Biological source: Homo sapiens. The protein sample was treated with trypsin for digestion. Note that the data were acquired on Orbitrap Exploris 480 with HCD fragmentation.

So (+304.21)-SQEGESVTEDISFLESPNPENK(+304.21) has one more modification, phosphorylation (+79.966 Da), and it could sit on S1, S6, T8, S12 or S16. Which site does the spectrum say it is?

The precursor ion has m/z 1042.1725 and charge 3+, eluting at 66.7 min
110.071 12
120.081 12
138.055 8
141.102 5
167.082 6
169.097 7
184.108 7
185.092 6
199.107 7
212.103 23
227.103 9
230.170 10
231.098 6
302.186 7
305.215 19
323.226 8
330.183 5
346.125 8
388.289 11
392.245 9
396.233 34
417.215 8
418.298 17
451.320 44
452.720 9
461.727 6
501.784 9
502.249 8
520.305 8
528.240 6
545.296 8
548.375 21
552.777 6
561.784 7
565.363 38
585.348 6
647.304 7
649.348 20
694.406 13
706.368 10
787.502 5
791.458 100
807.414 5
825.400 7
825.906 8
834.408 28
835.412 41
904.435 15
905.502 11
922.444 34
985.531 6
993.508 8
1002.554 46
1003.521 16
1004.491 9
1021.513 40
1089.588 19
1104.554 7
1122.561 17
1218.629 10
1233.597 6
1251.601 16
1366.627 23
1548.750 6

S12 bears the modification, and the peptide is (+304.21)-SQEGESVTEDIS(+79.97)FLESPNPENK(+304.21). Evidence: b8 at 1122.561, b9 at 1251.601 and b10 at 1366.627. Fits S12. Does not fit T8. Placement on S12 fits y7++ at 545.296, y7 at 1089.588 and y8 at 1218.629; placement on S16 does not. Checked against b6 at 922.444, b7 at 1021.513 and b10 at 1366.627: S12 fits, no fit for S6.

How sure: very likely
Identified fragments: y4 = 791.458, y6 = 1002.554, y1 = 451.320, b5 = 835.412, b7 = 1021.513, y2 = 565.363, b6 = 922.444, y4++ = 396.233, PN internal = 212.103, b10 = 1366.627, b3 = 649.348, intact tag = 305.215, y7 = 1089.588, b8 = 1122.561, b9 = 1251.601, b6-H2O = 904.435, y3 = 694.406, immonium F = 120.081, y5 = 905.502, b4 = 706.368, y8 = 1218.629, y6++ = 501.784, PE internal = 227.103, b1 = 392.245, b7-NH3 = 1004.491, TED internal = 346.125, b2 = 520.305, y7++ = 545.296, b8-H2O = 1104.554, PE-CO internal = 199.107, PN-CO internal = 184.108, SP-H2O internal = 167.082, SP internal = 185.092, b9-H2O = 1233.597, y6-NH3 = 985.531, TE internal = 231.098, a5 = 807.414